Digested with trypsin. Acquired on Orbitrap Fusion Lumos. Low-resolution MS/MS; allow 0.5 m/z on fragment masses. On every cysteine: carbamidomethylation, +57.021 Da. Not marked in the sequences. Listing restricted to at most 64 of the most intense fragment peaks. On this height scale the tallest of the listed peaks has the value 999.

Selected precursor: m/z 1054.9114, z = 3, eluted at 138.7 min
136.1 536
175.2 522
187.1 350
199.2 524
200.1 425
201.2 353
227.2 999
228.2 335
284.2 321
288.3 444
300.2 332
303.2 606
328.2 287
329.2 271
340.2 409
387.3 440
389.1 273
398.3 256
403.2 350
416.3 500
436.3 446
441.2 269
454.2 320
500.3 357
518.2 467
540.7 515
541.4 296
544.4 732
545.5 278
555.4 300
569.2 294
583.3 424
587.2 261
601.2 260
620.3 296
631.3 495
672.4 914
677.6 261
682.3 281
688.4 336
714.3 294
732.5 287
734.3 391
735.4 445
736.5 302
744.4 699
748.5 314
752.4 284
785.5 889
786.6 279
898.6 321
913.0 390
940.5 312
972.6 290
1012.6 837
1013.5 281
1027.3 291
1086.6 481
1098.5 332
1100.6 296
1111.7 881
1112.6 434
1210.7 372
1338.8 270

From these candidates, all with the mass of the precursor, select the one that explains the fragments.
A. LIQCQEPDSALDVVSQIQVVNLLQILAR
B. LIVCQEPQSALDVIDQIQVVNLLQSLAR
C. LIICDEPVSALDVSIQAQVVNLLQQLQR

Which one? C, LIICDEPVSALDVSIQAQVVNLLQQLQR. Matching b and y ions: 4 for A, 8 for B and 18 for C.

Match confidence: 99%
Peak assignments: [(175.2, "y1+"), (199.2, "a2+"), (227.2, "b2+"), (303.2, "y2+"), (340.2, "b3+"), (398.3, "y3-H2O+"), (416.3, "y3+"), (500.3, "b4+"), (544.4, "y4+"), (545.5, "y4+ 13C"), (672.4, "y5+"), (744.4, "b6+"), (785.5, "y6+"), (786.6, "y6+ 13C"), (898.6, "y7+"), (913.0, "b17++"), (940.5, "b8+"), (1012.6, "y8+"), (1013.5, "y8+ 13C"), (1098.5, "b10+"), (1111.7, "y9+"), (1112.6, "y9+ 13C"), (1210.7, "y10+ or y22++"), (1338.8, "y11+")]